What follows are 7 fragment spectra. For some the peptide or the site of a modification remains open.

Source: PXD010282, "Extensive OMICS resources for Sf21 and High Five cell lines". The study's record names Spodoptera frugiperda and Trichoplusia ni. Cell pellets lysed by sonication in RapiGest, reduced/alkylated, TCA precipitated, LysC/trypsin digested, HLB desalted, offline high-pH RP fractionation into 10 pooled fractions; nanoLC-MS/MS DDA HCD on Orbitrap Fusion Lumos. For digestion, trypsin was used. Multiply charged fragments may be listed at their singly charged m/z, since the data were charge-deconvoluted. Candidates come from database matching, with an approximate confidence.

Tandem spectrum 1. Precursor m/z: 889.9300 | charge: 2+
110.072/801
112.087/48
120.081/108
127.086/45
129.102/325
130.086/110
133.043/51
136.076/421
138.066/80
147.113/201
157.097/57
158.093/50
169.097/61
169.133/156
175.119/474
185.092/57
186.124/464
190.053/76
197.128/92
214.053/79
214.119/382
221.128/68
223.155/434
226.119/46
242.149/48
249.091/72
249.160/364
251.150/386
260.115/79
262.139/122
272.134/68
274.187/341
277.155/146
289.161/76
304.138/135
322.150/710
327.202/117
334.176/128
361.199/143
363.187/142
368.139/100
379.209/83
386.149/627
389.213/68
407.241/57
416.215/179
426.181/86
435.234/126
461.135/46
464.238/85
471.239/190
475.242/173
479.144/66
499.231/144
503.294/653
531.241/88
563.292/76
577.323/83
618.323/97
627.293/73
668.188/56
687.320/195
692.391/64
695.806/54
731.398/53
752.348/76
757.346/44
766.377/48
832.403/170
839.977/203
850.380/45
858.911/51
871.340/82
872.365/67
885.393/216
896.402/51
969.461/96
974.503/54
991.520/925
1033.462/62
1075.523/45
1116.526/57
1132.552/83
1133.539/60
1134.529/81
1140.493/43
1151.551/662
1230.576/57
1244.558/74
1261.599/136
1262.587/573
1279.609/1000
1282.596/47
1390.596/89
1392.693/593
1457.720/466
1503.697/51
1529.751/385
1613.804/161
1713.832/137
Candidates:
#1 TM[+15.9949]HIQC[+57.0215]PYLDTINR with an M+1 precursor, 90%
Elemental formula: C75H120N22O24S2 | Bond coverage: 10 of 13 | Measured neutral mass: 1777.845 Da (M+1 peak)
Peak labels: 110.072: immonium H, 112.087: immonium R-NH3, 133.043: immonium C(cam), 136.076: immonium Y, 158.093: y1-NH3, 175.119: y1, 185.092: b2-CH4SO, 223.155: int(HI-CO), 242.149: int(IQ), 249.091: b2, 249.160: int(YL-CO), 251.150: int(HI), 272.134: y2-NH3, 277.155: int(YL), 289.161: y2, 322.150: b3-CH4SO, 368.139: b3-H2O, 379.209: int(HIQ), 386.149: b3, 435.234: b4-CH4SO, 471.239: a4, 499.231: b4, 503.294: y4, 563.292: b5-CH4SO, 618.323: y5, 627.293: b5, 731.398: y6, 974.503: y8-NH3, 991.520: y8, 1133.539: y9-H2O, 1134.529: y9-NH3, 1151.551: y9, 1261.599: y10-H2O, 1262.587: y10-NH3, 1279.609: y10, 1392.693: y11, 1529.751: y12

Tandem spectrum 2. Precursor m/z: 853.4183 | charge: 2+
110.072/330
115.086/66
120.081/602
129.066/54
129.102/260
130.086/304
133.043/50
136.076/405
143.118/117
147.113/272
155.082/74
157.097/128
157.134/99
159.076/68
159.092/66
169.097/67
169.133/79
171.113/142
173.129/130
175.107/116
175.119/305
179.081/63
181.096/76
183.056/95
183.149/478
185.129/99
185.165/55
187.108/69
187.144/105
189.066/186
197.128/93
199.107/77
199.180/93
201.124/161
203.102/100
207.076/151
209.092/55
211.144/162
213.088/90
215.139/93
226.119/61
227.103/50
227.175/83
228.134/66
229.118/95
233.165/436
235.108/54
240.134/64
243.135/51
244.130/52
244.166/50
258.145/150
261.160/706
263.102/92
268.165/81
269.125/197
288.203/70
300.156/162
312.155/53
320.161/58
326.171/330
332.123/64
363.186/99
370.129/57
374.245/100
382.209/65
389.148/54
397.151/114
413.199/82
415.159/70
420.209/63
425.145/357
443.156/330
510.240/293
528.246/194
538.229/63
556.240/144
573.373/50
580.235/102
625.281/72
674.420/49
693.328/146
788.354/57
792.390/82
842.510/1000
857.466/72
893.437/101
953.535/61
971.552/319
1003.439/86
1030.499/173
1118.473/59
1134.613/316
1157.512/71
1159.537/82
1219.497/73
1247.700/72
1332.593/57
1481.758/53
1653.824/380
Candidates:
#1 IFILTNSEYN[+0.9840]FTDK, 75%
#2 IFILTN[+0.9840]SEYNFTDK, 20%
Measured neutral mass: 1704.822 Da
Peak labels (top candidate): 120.081: immonium F, 129.102: y1-H2O, 130.086: y1-NH3, 136.076: immonium Y, 147.113: y1, 233.165: a2, 244.130: y2-H2O, 261.160: b2, 363.186: y3, 374.245: b3, 625.281: y5, 788.354: y6, 1118.473: y9, 1219.497: y10, 1332.593: y11

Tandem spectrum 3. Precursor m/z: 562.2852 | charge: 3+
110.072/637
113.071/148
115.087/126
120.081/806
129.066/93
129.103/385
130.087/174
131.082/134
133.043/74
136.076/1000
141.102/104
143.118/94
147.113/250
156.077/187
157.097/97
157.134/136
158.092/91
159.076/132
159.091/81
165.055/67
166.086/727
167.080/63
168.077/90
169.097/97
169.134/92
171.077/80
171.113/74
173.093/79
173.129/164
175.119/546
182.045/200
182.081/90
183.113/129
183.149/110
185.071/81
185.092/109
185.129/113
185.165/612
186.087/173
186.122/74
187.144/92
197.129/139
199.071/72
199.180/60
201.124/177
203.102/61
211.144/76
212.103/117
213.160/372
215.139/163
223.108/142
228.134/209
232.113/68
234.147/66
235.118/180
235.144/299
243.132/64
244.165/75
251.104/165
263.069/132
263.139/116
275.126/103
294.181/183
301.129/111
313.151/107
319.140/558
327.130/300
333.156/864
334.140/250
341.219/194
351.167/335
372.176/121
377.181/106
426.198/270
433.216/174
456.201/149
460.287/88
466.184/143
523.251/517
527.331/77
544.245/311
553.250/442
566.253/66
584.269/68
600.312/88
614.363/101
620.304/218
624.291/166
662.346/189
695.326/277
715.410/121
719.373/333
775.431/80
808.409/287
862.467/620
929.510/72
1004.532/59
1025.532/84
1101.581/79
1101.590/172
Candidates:
#1 ASPNDVPPVLAAPHHY, 99%
Elemental formula: C77H113N21O22 | Precursor mass error: -1.9 ppm | Bond coverage: 10 of 15 | Measured neutral mass: 1683.834 Da | Cleavage: one end was not made by the enzyme
Peak labels: 110.072: immonium H, 131.082: a2, 136.076: immonium Y, 159.076: b2, 182.081: y1, 228.134: a3, 294.181: int(VPP), 301.129: y2-H2O, 319.140: y2, 327.130: int(PND), 372.176: int(PHH), 426.198: int(PNDV), 456.201: y3, 523.251: int(PNDVP), 553.250: y4, 566.253: b6-H2O, 584.269: b6, 620.304: int(PNDVPP), 624.291: y5, 695.326: y6, 808.409: y7, 1004.532: y9, 1101.581: y10

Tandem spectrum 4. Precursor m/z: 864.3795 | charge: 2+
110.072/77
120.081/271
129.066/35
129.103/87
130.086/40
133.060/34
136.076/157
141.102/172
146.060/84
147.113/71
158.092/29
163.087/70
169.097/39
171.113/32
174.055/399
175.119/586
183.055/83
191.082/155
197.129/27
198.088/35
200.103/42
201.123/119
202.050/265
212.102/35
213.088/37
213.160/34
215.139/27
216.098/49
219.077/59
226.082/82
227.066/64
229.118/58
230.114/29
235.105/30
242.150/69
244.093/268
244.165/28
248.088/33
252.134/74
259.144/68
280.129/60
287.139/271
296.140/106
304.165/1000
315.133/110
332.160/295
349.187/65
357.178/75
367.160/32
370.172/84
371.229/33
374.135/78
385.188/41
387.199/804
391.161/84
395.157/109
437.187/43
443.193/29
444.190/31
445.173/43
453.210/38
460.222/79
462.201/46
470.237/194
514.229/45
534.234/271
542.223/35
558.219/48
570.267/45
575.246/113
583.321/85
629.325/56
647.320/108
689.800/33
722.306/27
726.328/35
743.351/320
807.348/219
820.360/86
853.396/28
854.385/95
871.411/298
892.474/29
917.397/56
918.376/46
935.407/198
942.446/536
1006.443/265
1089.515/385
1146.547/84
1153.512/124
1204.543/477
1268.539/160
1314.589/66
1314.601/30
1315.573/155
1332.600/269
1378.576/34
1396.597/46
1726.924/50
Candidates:
#1 W[+31.9898]IQDFAQC[+57.0215]IM[+15.9949]PDR, 90%
Elemental formula: C74H110N20O24S2 | Precursor mass error: +0.1 ppm | Bond coverage: 10 of 12 | Measured neutral mass: 1726.744 Da
Peak labels: 120.081: immonium F, 158.092: y1-NH3, 175.119: y1, 191.082: a1, 200.103: int(AQ), 213.088: int(PD), 216.098: int(QD-CO), 242.150: int(IQ), 244.093: int(QD), 304.165: a2, 332.160: b2, 357.178: int(IQD), 370.172: y3-NH3, 387.199: y3, 391.161: int(QDF), 443.193: b3-NH3, 460.222: b3, 462.201: int(QDFA), 470.237: y4-CH4SO, 534.234: y4, 558.219: b4-NH3, 575.246: b4, 583.321: y5-CH4SO, 647.320: y5, 689.800: y11-H2O 2+, 743.351: y6-CH4SO, 807.348: y6, 871.411: y7-CH4SO, 917.397: y7-H2O, 918.376: y7-NH3, 935.407: y7, 942.446: y8-CH4SO, 1006.443: y8, 1089.515: y9-CH4SO, 1153.512: y9, 1204.543: y10-CH4SO, 1268.539: y10, 1332.600: y11-CH4SO, 1378.576: y11-H2O, 1396.597: y11

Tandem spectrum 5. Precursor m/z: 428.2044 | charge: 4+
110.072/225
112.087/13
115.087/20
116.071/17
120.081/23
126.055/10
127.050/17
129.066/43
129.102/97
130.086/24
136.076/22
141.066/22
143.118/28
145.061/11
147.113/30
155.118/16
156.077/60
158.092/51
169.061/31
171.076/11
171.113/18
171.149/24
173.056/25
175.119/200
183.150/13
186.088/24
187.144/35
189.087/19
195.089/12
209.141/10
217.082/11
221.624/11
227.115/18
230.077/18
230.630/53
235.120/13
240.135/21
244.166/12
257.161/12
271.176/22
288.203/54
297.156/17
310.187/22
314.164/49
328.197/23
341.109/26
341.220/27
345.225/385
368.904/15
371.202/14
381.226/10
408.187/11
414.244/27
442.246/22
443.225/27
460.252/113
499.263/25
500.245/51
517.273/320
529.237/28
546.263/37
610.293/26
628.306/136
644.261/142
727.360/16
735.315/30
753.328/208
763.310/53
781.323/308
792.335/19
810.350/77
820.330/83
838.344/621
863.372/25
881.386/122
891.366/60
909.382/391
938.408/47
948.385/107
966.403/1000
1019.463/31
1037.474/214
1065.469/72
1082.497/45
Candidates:
#1 NREEDHGAGVQGN[+0.9840]GLR, 90%
Elemental formula: C67H108N26O27 | Precursor mass error: +0.5 ppm | Bond coverage: 12 of 15 | Measured neutral mass: 1708.788 Da
Peak labels: 110.072: immonium H, 112.087: immonium R-NH3, 129.066: int(GA), 143.118: int(GL-CO), 145.061: int(GN[+0.9840]-CO), 158.092: y1-NH3, 171.113: int(GL), 173.056: int(GN[+0.9840]), 175.119: y1, 186.088: int(QG), 195.089: int(HG), 230.077: int(GN[+0.9840]G), 230.630: y4 2+, 271.176: y2-NH3, 288.203: y2, 328.197: y3-NH3, 345.225: y3, 443.225: y4-NH3, 460.252: y4, 500.245: y5-NH3, 517.273: y5, 529.237: b4, 628.306: y6-NH3, 644.261: b5, 753.328: a6, 763.310: b6-H2O, 781.323: b6, 810.350: a7, 820.330: b7-H2O, 838.344: b7, 881.386: a8, 891.366: b8-H2O, 909.382: b8, 938.408: a9, 948.385: b9-H2O, 966.403: b9, 1037.474: a10, 1065.469: b10

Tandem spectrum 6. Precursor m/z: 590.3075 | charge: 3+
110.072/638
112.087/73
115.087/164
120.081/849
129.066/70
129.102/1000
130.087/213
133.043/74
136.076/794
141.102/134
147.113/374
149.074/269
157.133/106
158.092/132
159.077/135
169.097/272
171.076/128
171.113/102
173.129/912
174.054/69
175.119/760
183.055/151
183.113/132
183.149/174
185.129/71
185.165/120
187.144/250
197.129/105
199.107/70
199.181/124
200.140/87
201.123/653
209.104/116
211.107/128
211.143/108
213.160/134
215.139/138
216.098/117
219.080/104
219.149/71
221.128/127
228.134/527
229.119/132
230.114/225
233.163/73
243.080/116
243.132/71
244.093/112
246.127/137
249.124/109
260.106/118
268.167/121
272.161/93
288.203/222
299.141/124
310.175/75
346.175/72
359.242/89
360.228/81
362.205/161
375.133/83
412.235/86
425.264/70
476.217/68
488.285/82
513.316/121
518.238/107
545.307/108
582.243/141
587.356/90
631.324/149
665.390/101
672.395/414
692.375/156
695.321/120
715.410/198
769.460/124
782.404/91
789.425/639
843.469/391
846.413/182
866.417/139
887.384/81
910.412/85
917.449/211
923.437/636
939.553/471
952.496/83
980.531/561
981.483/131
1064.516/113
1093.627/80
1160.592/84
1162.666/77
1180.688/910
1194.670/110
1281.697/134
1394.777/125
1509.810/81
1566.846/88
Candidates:
#1 MQDLSTLHQQVEAIR, 99%
Elemental formula: C74H125N23O25S | Precursor mass error: +3.9 ppm | Bond coverage: 13 of 14 | Measured neutral mass: 1767.901 Da | Cleavage: one end was not made by the enzyme
Peak labels: 110.072: immonium H, 112.087: immonium R-NH3, 158.092: y1-NH3, 175.119: y1, 243.080: b2-NH3, 260.106: b2, 288.203: y2, 359.242: y3, 375.133: b3, 488.285: y4, 587.356: y5, 715.410: y6, 843.469: y7, 980.531: y8, 1093.627: y9, 1194.670: y10, 1281.697: y11, 1394.777: y12, 1509.810: y13

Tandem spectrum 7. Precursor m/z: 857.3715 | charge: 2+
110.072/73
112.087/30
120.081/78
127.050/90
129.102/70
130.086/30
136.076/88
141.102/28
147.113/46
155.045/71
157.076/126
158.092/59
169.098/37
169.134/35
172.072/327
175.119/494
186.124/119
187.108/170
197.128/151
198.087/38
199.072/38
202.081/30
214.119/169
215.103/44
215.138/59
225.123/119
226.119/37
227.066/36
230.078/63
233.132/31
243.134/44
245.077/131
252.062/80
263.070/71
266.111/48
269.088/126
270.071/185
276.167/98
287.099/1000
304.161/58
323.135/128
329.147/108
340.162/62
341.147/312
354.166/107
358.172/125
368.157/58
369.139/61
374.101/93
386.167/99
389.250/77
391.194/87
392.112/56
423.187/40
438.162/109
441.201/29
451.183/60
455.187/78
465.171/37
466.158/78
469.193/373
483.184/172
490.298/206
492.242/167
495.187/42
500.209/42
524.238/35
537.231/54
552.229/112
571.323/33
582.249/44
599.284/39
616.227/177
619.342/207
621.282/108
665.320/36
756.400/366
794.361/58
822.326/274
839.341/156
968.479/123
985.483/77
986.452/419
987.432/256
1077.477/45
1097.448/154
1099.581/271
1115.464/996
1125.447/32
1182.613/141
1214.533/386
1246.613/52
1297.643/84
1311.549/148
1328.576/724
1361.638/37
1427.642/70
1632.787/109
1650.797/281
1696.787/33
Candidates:
#1 GNDVNVEFW[+31.9898]ETSER, 90%
Elemental formula: C72H104N20O29 | Precursor mass error: +0.4 ppm | Bond coverage: 10 of 13 | Measured neutral mass: 1712.728 Da
Peak labels: 112.087: immonium R-NH3, 120.081: immonium F, 155.045: b2-NH3, 158.092: y1-NH3, 172.072: b2, 175.119: y1, 186.124: int(VN-CO), 187.108: int(DV-CO), 202.081: int(ND-CO), 214.119: int(VN), 215.103: int(DV), 230.078: int(ND), 269.088: b3-H2O, 270.071: b3-NH3, 287.099: b3, 304.161: y2, 329.147: int(NDV), 358.172: a4, 368.157: b4-H2O, 369.139: b4-NH3, 386.167: b4, 391.194: y3, 483.184: b5-NH3, 492.242: y4, 495.187: int(EFW[+31.9898]), 500.209: b5, 582.249: b6-NH3, 599.284: b6, 621.282: y5, 822.326: y6-NH3, 1097.448: y8-H2O, 1115.464: y8, 1214.533: y9, 1311.549: y10-NH3, 1328.576: y10, 1427.642: y11